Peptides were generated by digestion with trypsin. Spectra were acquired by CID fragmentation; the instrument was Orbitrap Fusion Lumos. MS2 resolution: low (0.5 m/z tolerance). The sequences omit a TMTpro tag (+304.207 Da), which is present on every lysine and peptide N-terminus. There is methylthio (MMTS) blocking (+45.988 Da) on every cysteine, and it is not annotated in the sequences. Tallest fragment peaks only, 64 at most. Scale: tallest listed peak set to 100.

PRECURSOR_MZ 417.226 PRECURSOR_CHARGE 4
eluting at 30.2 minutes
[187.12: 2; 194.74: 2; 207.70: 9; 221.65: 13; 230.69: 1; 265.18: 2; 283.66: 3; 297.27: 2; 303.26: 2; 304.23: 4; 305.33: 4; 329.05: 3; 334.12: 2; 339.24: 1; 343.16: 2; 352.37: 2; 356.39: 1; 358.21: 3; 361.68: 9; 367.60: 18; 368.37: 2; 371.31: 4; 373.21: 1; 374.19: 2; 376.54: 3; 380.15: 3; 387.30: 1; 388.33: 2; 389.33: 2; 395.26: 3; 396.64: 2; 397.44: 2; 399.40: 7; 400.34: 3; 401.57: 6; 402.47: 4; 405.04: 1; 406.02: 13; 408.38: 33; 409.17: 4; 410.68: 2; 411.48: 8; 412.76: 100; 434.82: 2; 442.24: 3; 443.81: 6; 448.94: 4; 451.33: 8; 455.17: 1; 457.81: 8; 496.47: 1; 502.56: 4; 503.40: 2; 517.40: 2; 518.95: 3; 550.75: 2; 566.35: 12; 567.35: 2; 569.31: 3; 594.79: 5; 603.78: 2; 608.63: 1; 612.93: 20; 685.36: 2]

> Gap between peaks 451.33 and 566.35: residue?
The gap equals 115.02 and corresponds to aspartate (D), which has a residue mass of 115.03.

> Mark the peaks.
precursor-H2O^4 at 412.76, y8^2 at 612.93, b7^3 or y4-H2O^2 at 367.60, b1^2 at 221.65, b8^3 at 406.02, y2 at 566.35, y1 at 451.33, b5^2 at 457.81, y7^2 at 569.31, y6^2 at 518.95, b1 at 442.24, y2 M+1 at 567.35

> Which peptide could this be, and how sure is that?
HSTFHGEDK [98%]

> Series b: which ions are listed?
b1, b5 and b8.

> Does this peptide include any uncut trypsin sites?
None were missed.

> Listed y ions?
y1, y2, y6, y7 and y8.